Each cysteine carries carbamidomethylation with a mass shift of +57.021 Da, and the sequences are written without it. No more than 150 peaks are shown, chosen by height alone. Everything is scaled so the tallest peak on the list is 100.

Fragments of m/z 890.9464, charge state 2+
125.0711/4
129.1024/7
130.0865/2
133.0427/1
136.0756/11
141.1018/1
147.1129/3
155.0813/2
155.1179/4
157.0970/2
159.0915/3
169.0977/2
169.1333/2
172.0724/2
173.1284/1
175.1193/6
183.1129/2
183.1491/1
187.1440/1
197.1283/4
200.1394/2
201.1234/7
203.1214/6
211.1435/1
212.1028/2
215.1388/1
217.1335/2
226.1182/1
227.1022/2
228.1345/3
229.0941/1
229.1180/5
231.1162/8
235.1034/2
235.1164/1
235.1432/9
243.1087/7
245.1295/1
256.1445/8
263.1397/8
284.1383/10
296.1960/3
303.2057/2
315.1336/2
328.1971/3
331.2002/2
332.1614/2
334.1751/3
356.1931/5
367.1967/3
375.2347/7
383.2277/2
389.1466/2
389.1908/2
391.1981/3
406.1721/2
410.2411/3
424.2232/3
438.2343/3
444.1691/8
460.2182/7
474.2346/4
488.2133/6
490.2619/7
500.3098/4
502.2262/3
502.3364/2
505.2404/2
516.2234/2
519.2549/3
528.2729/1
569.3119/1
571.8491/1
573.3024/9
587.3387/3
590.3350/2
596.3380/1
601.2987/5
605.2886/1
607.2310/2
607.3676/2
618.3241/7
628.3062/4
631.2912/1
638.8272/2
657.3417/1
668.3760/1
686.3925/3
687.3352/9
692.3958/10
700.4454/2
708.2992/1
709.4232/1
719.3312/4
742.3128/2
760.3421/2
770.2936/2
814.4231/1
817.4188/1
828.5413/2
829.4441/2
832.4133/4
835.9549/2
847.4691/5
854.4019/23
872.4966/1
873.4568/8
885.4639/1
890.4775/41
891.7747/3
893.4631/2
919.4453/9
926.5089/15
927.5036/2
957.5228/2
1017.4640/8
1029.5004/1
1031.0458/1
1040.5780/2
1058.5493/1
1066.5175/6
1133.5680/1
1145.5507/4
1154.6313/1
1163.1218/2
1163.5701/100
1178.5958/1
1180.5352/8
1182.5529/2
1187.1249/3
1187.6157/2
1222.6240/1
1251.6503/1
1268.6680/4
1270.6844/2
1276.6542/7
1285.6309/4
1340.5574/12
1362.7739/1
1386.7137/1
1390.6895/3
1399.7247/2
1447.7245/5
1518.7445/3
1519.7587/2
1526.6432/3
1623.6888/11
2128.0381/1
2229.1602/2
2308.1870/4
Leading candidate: VYAGNLPFSLNDDSLR
Assignment confidence: 99%
Runners-up: -
Mods: none
Elemental formula: C79H121N21O26
Calculated mass: 1779.8792 Da
Protein: RRM domain-containing protein (NEMVEDRAFT_v1g246176, A7SMB3)
Measured neutral mass: 1779.878 Da
What each peak is: 175.1193 y1, 375.2347 y3, 490.2619 y4, 605.2886 y5, 719.3312 y6, 832.4133 y7, 919.4453 y8, 1066.5175 y9, 1163.5701 y10, 1276.6542 y11, 638.8272 y11++, 1390.6895 y12, 1447.7245 y13, 1518.7445 y14, 263.1397 b2, 334.1751 b3, 391.1981 b4, 505.2404 b5, 618.3241 b6, 1145.5507 y10-H2O, 687.3352 y12-NH3++, 245.1295 b2-H2O, 488.2133 b5-NH3, 601.2987 b6-NH3, 235.1432 a2, 172.0724 int. GN, 173.1284 int. SL-CO, 183.1129 int. SL-H2O, 183.1491 int. LP-CO, 200.1394 int. NL-CO, 201.1234 int. SL, 211.1435 int. LP, 228.1345 int. NL, 243.1087 int. AGN, 332.1614 int. PFS, 356.1931 int. AGNL, 406.1721 int. YAGN, 136.0756 Y immonium, 1519.7587 y14 13C

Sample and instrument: Material from Nematostella vectensis was analysed. Enzyme: trypsin. These spectra were measured on Q Exactive. Multiply charged fragments may be listed at their singly charged m/z, since the data were charge-deconvoluted.